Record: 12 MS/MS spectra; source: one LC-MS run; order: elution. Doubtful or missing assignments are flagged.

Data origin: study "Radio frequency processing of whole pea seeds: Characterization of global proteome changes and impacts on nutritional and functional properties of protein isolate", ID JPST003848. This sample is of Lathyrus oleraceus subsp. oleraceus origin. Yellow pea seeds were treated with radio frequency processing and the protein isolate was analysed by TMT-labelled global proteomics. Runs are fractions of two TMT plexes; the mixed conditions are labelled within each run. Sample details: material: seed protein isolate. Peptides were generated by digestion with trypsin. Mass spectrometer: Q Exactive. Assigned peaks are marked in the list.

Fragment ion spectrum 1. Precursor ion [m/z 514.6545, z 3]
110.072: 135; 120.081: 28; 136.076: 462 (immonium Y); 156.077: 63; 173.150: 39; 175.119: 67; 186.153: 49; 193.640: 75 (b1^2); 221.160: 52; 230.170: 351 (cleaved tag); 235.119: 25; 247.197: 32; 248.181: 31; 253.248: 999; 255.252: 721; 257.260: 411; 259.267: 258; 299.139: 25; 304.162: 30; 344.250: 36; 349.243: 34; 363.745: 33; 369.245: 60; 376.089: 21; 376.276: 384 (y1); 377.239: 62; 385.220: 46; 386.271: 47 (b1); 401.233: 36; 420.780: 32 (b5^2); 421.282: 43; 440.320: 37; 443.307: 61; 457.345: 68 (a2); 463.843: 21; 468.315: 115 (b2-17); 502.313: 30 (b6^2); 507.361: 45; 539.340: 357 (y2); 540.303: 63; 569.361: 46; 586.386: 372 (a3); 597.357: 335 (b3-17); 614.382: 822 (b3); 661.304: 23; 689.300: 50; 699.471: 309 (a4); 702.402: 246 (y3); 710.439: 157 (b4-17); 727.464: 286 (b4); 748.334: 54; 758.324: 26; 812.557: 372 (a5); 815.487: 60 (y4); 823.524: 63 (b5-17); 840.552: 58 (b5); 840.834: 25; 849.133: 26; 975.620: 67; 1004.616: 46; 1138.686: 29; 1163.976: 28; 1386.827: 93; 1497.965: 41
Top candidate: [+229.1629]-RVELIYYK[+229.1629] (prob. 0.99)
Elemental formula: C68[13C]8H122N14[15N]2O17
Matched intensity: 55%
Precursor neutral mass: 1540.942 Da
Order not shown by the fragments: V2-E3

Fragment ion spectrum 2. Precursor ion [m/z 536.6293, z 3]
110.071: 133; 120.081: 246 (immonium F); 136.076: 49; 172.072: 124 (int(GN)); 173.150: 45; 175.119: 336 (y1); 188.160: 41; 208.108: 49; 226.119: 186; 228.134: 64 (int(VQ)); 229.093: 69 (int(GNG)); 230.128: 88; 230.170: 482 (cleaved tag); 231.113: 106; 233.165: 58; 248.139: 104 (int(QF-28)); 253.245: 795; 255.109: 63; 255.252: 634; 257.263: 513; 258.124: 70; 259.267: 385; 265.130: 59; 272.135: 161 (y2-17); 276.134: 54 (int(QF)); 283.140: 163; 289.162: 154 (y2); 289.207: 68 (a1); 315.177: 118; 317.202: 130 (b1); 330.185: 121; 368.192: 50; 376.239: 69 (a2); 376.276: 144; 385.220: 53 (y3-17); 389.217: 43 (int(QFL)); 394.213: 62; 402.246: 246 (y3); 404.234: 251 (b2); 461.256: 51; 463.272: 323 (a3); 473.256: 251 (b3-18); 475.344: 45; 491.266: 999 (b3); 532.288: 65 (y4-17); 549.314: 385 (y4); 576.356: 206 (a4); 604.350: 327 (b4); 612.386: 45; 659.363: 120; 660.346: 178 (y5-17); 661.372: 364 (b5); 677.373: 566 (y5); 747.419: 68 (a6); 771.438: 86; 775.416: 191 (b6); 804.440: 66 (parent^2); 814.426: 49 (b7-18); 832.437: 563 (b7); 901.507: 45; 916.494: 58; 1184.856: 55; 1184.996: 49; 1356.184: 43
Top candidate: [+229.1629]-SSSIGNGVQFLNR (prob. 0.99)
Elemental formula: C66[13C]4H115N20[15N]O22
Matched intensity: 62%
Precursor neutral mass: 1606.866 Da
Order not shown by the fragments: none

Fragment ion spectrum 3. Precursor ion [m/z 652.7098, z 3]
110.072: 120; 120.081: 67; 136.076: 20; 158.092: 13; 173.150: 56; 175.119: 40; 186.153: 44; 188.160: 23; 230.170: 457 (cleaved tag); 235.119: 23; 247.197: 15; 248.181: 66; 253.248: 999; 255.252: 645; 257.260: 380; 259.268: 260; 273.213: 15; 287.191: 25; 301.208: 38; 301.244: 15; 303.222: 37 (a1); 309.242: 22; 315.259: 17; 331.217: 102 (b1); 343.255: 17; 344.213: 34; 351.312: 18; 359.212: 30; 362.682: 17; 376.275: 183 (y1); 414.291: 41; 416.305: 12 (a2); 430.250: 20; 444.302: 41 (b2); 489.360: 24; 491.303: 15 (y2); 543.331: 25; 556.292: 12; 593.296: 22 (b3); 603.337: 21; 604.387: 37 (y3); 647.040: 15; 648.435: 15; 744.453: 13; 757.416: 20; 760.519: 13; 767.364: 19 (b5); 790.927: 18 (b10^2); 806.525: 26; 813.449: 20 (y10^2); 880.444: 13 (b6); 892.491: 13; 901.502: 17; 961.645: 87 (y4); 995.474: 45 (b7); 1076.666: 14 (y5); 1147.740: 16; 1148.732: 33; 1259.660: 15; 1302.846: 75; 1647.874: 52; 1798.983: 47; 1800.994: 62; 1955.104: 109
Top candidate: [+229.1629]-TIC[+45.9877]SSIDK[+229.1629]LDK[+229.1629] (prob. 0.90)
Protein match: phenylalanine ammonia-lyase (KIW84_062289, A0A9D4W4V8)
Protein's organism: Pisum sativum
Precursor neutral mass: 1955.108 Da

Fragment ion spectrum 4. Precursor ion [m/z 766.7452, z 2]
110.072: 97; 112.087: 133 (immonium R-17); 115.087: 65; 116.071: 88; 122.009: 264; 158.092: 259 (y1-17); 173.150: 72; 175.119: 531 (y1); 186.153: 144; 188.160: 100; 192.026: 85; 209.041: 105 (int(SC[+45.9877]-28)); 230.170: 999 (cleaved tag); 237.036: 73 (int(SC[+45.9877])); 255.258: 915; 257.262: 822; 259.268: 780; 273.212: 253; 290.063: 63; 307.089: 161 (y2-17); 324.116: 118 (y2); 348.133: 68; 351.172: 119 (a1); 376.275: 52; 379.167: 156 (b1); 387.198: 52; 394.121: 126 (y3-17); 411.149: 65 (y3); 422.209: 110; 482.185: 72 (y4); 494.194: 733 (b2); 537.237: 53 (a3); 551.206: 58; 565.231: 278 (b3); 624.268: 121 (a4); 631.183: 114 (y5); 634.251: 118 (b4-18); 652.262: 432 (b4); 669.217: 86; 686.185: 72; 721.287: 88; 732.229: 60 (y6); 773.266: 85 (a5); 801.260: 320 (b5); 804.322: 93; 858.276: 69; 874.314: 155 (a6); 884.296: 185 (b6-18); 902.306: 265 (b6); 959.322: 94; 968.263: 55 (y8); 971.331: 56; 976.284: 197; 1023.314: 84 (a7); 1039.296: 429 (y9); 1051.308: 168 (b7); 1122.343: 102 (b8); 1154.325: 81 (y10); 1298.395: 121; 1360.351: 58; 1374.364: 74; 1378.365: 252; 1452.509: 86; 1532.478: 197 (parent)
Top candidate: [+229.1629]-C[+45.9877]DASC[+45.9877]TC[+45.9877]ASC[+45.9877]R (prob. 0.90)
Protein match: Uncharacterized protein (KIW84_034688, A0A9D5B4W5)
Protein's organism: Pisum sativum
Precursor neutral mass: 1531.476 Da

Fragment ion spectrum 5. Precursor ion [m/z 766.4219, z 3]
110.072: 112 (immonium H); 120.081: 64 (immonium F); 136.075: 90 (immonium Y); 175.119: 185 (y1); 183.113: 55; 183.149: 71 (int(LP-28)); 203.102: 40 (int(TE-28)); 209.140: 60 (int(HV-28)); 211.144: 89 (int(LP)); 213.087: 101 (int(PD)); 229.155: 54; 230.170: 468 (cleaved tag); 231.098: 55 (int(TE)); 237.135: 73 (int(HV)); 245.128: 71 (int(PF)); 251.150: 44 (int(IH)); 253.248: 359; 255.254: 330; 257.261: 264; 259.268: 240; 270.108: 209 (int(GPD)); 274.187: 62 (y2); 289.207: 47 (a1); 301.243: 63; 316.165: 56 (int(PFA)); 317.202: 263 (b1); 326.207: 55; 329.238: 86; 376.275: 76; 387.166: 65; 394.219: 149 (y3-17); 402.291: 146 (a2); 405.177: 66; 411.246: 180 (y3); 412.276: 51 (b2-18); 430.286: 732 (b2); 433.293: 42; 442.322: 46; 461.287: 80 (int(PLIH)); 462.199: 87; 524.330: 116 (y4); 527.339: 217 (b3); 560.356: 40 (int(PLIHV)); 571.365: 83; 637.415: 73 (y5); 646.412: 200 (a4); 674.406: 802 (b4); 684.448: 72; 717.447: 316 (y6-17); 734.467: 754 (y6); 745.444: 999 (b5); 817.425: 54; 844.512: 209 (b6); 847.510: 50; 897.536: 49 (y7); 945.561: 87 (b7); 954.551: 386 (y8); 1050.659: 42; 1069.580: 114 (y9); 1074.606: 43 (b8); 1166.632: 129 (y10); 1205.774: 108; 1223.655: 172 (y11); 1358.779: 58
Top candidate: [+229.1629]-SLPFAVTEGPDGYPLIHVR (prob. 0.99)
Elemental formula: C104[13C]4H166N25[15N]O29
Matched intensity: 78%
Protein match: Heat shock 70 kDa protein 14 (KIW84_058227, A0A9D4X5D0)
Protein's organism: Pisum sativum
Precursor neutral mass: 2296.244 Da
Order not shown by the fragments: none
Looks chimeric with: [+229.1629]-VLELYK[+229.1629]PPI/2 at m/z 765.49, with y2 229.155, y3 326.207, b2 442.322, b3 571.365, b4 684.448, b5 847.510

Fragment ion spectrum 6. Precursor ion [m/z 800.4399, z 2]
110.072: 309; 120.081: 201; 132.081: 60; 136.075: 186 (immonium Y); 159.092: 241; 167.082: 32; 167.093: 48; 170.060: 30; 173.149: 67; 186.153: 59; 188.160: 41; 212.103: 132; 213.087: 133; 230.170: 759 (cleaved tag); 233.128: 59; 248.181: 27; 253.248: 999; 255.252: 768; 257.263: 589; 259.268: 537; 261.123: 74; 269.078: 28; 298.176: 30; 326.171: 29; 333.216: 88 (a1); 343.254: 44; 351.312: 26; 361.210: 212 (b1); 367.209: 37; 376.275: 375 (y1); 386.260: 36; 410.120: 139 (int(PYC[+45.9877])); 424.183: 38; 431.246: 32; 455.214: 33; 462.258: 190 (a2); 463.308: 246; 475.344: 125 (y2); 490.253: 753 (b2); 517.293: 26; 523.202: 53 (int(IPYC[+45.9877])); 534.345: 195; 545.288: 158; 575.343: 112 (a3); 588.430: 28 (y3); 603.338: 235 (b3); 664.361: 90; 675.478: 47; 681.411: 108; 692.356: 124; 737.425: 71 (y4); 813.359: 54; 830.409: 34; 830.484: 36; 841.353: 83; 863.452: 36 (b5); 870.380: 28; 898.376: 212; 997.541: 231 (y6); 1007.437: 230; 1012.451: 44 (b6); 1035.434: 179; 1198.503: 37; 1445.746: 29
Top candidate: [+229.1629]-MEIPYC[+45.9877]IVK[+229.1629] (prob. 0.90)
Precursor neutral mass: 1598.865 Da

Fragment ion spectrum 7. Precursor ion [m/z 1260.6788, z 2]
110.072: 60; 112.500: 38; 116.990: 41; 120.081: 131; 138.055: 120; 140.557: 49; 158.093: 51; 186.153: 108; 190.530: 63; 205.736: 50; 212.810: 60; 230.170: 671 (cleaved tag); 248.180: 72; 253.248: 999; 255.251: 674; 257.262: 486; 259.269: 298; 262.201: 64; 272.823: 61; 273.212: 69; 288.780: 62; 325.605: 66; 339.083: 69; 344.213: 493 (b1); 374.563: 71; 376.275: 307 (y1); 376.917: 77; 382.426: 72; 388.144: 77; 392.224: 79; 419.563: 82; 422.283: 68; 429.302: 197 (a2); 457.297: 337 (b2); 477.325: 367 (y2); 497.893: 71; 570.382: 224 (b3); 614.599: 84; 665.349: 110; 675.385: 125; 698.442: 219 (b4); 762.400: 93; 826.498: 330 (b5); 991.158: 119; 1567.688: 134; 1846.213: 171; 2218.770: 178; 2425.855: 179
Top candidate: [+229.1629]-NILQQLQNM[+15.9949]NIIEMDTK[+229.1629] (prob. 0.50); alternatively [+229.1629]-NILQQLQNMNIIEM[+15.9949]DTK[+229.1629] (prob. 0.40)
The fragments leave the site open.
Protein match: Protein component of the small (40S) ribosomal subunit (KIW84_056181, A0A9D4WYM3)
Protein's organism: Pisum sativum
Precursor neutral mass: 2519.343 Da

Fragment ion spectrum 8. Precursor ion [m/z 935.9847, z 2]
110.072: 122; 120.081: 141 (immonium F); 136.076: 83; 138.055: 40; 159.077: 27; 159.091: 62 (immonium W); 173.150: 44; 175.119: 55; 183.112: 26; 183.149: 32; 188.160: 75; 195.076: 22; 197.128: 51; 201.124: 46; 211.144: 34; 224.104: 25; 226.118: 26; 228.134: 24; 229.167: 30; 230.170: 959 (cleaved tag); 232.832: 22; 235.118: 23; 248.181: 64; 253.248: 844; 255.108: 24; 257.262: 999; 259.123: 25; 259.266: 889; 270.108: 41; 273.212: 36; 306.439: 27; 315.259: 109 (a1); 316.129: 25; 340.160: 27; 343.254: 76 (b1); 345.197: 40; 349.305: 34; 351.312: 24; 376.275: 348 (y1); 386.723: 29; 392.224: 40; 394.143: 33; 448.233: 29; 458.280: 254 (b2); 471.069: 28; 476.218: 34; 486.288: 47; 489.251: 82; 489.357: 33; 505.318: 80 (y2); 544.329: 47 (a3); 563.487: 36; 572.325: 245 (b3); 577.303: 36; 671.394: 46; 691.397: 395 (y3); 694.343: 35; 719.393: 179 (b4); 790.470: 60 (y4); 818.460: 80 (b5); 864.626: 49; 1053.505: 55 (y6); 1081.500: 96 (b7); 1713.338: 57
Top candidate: [+229.1629]-IDNFVC[+45.9877]NVWEK[+229.1629] (prob. 0.90)
Protein match: Transferring glycosyl group transferase (KIW84_051813, A0A9D4WL02)
Protein's organism: Pisum sativum
Precursor neutral mass: 1869.955 Da

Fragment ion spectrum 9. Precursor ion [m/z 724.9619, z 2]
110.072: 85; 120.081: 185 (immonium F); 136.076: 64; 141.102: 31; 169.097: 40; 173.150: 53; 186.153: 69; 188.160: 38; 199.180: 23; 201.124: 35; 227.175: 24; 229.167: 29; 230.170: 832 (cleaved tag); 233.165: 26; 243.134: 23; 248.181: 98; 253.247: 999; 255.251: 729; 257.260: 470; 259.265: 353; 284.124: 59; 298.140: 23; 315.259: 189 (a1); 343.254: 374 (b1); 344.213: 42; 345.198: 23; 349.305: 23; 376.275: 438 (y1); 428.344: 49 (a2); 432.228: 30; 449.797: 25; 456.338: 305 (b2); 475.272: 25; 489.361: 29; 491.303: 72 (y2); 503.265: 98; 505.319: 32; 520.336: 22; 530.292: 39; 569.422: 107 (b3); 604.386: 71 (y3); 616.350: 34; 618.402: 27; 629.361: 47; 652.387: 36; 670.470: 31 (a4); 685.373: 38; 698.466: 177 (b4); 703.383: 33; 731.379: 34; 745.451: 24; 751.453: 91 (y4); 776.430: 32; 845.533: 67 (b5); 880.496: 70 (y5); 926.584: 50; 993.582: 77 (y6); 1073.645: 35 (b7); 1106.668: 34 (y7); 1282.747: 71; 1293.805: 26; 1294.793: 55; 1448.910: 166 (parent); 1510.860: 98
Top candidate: [+229.1629]-LIIEFLDK[+229.1629] (prob. 0.99)
Elemental formula: C64[13C]8H119N11[15N]2O17
Matched intensity: 44%
Protein match: AB hydrolase-1 domain-containing protein (KIW84_057505, A0A9D4X193)
Protein's organism: Pisum sativum
Precursor neutral mass: 1447.909 Da
Order not shown by the fragments: none

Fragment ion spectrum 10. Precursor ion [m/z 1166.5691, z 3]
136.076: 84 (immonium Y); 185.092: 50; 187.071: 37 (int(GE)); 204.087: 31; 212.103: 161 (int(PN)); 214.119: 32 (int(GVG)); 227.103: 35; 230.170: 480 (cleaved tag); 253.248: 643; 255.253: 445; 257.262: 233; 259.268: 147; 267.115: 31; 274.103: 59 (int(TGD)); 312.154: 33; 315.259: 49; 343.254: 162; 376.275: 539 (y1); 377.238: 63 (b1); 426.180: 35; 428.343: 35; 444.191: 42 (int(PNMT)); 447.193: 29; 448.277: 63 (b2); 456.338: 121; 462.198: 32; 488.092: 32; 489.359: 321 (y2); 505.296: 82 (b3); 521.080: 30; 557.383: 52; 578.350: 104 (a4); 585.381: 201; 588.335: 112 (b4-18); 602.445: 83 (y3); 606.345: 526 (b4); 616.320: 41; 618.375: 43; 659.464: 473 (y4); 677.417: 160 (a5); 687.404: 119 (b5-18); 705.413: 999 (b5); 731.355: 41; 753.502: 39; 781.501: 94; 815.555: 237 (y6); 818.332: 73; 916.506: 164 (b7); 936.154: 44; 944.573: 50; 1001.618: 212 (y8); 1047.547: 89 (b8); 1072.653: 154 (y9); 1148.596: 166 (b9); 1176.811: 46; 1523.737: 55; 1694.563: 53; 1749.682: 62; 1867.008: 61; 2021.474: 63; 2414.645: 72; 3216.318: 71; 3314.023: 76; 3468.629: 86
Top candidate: [+229.1629]-FAGTVPNMTTTGDLESMC[+45.9877]MYAGEGVGLIK[+229.1629] (prob. 0.90)
Protein match: Nitronate monooxygenase domain-containing protein (KIW84_053655, A0A9D4WTB2)
Protein's organism: Pisum sativum
Precursor neutral mass: 3496.685 Da

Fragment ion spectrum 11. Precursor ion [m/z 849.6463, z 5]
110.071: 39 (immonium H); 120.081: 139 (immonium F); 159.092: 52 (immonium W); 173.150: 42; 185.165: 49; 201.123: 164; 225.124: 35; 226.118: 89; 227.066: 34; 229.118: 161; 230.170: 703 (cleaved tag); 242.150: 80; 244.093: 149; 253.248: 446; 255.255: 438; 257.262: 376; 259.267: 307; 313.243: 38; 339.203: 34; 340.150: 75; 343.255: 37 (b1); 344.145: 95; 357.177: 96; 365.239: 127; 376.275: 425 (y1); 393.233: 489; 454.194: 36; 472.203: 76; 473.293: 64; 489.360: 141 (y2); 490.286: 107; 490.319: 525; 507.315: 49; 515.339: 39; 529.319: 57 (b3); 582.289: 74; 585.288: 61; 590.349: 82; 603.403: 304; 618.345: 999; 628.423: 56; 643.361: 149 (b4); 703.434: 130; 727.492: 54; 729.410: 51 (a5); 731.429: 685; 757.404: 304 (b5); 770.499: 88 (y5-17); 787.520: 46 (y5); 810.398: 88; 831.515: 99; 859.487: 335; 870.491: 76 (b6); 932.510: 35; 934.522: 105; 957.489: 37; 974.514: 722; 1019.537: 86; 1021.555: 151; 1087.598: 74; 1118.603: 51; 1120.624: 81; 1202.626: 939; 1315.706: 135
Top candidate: [+229.1629]-LGENNLFGSSPIDQAHVDQWIDFSSLEIDANLLK[+229.1629] (prob. 0.90)
Elemental formula: C185[13C]8H297N45[15N]2O60
Matched intensity: 19%
Protein match: Elongation factor 1-gamma (KIW84_015908, A0A9D5BRZ7)
Protein's organism: Pisum sativum
Precursor neutral mass: 4243.195 Da
Order not shown by the fragments: G2-E3, F7-D29, A30-L32

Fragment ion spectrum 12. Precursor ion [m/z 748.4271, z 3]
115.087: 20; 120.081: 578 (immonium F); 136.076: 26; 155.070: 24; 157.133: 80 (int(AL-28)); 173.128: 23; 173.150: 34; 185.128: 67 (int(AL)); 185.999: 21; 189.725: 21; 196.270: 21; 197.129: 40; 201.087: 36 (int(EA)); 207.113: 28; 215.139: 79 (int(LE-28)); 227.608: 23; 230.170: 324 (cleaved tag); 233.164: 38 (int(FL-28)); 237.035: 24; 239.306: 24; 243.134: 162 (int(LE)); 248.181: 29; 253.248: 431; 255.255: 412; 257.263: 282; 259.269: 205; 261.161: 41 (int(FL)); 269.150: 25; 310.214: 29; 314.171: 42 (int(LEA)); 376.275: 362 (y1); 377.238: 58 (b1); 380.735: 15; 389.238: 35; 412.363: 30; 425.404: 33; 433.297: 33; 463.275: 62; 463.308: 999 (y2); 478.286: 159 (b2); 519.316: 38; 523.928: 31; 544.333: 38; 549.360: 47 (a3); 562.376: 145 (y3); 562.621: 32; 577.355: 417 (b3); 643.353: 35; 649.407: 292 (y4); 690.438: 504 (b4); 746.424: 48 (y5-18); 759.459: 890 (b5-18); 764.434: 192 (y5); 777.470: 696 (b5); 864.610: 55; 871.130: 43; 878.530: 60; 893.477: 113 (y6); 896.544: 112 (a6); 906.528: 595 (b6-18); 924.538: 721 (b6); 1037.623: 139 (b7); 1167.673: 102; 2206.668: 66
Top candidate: [+229.1629]-FTVLSFLEALEDSVSK[+229.1629] (prob. 0.99)
Elemental formula: C98[13C]8H169N19[15N]2O31
Matched intensity: 76%
Protein match: Regulatory particle non-ATPase (KIW84_070623, A0A9D4ZTU3)
Protein's organism: Pisum sativum
Precursor neutral mass: 2242.259 Da
Order not shown by the fragments: E8-L10